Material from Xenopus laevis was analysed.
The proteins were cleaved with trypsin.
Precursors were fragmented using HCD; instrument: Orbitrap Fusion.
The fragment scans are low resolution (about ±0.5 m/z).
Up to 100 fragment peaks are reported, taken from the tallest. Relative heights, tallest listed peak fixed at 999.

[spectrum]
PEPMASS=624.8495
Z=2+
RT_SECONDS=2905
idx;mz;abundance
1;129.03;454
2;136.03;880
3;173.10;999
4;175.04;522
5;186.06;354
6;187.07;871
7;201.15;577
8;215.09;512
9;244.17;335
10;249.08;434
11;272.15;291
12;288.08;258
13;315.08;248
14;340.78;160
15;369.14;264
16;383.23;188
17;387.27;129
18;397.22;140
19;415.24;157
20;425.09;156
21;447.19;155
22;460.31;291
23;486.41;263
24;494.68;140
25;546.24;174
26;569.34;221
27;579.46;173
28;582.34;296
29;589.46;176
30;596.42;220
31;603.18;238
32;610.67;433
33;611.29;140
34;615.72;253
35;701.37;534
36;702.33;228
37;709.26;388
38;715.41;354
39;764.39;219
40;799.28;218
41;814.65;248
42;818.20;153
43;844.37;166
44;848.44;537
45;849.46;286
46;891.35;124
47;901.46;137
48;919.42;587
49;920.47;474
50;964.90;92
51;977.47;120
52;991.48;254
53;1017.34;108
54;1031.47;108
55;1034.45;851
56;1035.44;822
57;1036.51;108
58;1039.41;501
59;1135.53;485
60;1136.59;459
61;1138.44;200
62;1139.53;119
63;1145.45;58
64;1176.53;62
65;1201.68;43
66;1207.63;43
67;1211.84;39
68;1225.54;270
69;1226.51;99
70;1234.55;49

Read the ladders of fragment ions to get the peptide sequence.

Precursor record: m/z 624.8495 | charge 2+ | neutral mass 1247.684 Da.

From the C-terminus, the y series, with water plus one proton (19.018) as its origin:
y1 175.04: +156.02 = R
y3 387.27: +212.23 = a mass that would fit D + P, or L/I + V
y4 486.41: +99.14 = V
y6 701.37: +214.96 = a mass that would fit K/Q + S, or N + T
y7 848.44: +147.07 = F
y8 977.47: +129.03 = E
y9 1034.45: +56.98 = G
y10 1135.53: +101.08 = T
The last y ion falls 113.16 short of MH+, which corresponds to L/I

Series: b; read from: N-terminus; start: a proton (1.007):
b2 215.09: +214.08 = a mass that would fit D + V, or L/I + T
b3 272.15: +57.06 = G

Result: LTGEF{214.96}V{212.23}R, incomplete where a mass is shown. Leu and Ile weigh the same, so both are written L.

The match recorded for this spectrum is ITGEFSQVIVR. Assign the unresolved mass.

214.96 = SQ (calculated 215.091)
212.23 = IV (calculated 212.152)
Whole peptide: calculated 1247.687 Da, measured 1247.684.

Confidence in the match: high
Peak annotations:
175.04 → y1
187.07 → a2
215.09 → b2
244.17 → a3
272.15 → b3
369.14 → y3-H2O
383.23 → b4-H2O
387.27 → y3
486.41 → y4
615.72 → parent-H2O++
701.37 → y6
702.33 → y6 isotope
844.37 → b8-H2O
848.44 → y7
849.46 → y7 isotope
977.47 → y8
1034.45 → y9
1135.53 → y10